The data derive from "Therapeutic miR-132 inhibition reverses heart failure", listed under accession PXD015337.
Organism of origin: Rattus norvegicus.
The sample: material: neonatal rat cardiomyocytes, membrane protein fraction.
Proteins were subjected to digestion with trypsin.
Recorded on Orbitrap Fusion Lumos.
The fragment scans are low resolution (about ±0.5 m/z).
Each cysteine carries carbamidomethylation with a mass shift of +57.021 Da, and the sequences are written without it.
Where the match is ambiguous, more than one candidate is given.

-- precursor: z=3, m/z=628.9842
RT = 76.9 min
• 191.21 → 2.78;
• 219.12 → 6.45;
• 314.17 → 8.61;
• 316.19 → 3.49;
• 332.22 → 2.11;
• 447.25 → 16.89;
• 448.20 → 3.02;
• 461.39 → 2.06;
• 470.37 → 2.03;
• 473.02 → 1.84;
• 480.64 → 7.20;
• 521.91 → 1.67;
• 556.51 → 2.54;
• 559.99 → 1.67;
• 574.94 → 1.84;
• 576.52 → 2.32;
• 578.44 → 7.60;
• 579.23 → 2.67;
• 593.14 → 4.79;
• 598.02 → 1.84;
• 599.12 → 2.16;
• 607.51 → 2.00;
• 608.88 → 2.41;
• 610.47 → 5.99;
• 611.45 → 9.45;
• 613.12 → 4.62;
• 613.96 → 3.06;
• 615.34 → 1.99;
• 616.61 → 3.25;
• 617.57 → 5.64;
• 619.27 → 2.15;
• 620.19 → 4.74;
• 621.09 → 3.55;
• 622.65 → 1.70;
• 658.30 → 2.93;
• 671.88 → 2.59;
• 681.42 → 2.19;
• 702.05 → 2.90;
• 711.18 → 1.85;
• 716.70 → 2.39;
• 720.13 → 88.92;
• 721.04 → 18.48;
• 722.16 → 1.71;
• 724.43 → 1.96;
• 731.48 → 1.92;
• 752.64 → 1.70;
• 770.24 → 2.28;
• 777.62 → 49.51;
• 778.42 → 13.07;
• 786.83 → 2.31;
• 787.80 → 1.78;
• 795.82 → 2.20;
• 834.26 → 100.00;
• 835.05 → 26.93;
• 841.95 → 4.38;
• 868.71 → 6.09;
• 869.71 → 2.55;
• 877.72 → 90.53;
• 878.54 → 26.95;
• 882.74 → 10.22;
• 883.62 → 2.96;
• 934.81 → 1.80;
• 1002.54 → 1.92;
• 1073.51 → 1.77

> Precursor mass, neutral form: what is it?
Taking the proton mass 1.00728 off the m/z and then multiplying by 3 gives 1883.931 Da.

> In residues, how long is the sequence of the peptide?
The peptide is 18 residues long.

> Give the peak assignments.
576.52 y6, 578.44 y11^2, 720.13 y14^2 +PAD, 777.62 y15^2 +D, 877.72 y17^2 +SL, 219.12 b2 +MS, 332.22 b3 +L, 447.25 b4 +D, 314.17 b3-18, 191.21 a2, 834.26 y16^2 or b16^2, 448.20 b4 isotope

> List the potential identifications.
MSLDPADLTHDISGLTAK - high